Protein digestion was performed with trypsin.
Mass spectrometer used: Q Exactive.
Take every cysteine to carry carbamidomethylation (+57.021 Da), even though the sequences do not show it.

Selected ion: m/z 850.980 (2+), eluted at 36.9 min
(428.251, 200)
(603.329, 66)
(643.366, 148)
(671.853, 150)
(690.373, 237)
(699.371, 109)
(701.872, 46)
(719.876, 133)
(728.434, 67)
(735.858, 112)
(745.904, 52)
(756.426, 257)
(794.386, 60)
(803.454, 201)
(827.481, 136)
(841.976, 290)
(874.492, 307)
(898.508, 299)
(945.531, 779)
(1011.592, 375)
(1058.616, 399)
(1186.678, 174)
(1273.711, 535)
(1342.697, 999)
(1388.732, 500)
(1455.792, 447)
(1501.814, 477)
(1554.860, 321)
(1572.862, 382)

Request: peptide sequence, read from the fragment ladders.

Given a precursor m/z of 850.980 and a charge of 2+, the neutral mass equals 1699.945 Da.

In the y series, reading runs from the C-terminus and begins at water plus a proton (19.018):
y? 603.329: +584.311 = residues not identified by this step
y? 690.373: +87.044 = S
y? 803.454: +113.081 = L/I
y? 874.492: +71.038 = A
y? 945.531: +71.039 = A
y? 1058.616: +113.085 = L/I
y? 1186.678: +128.062 = Q
y? 1273.711: +87.033 = S
y? 1388.732: +115.021 = D
y? 1501.814: +113.082 = L/I
y? 1572.862: +71.048 = A
From the end of the y ladder to the whole peptide (MH+): 128.09 = K

b-ion ladder, read starting at the N-terminus, from a single proton (1.007):
b? 428.251: +427.244 = residues not identified by this step
b? 756.426: +328.175 = residues not identified by this step
b? 827.481: +71.055 = A
b? 898.508: +71.027 = A
b? 1011.592: +113.084 = L/I
b? 1342.697: +331.105 = residues not identified by this step
b? 1455.792: +113.095 = L/I
b? 1554.860: +99.068 = V
Step from the last b ion to MH+ less water: 128.08 = K

From b 1342.697, y 603.329 and the neutral mass: 244.07 = possibly D + E (order not shown)

These steps get as far as KALDSQLAALS[244.07 Da]LVK, leaving the gaps open. L = Leu or Ile.

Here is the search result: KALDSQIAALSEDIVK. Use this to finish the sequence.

ED accounts for the 244.07 gap (calc. 244.070).
Total: 1699.936 Da calculated, 1699.945 Da from the precursor.

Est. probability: 0.99
Identified fragments: 428.251 (b4), 603.329 (y5), 671.853 (b13++), 690.373 (y6), 719.876 (b14-NH3++), 728.434 (a7), 756.426 (b7), 803.454 (y7), 827.481 (b8), 841.976 (p-H2O++), 874.492 (y8), 898.508 (b9), 945.531 (y9), 1011.592 (b10), 1058.616 (y10), 1186.678 (y11), 1273.711 (y12), 1342.697 (b13), 1388.732 (y13), 1455.792 (b14), 1501.814 (y14), 1554.860 (b15), 1572.862 (y15)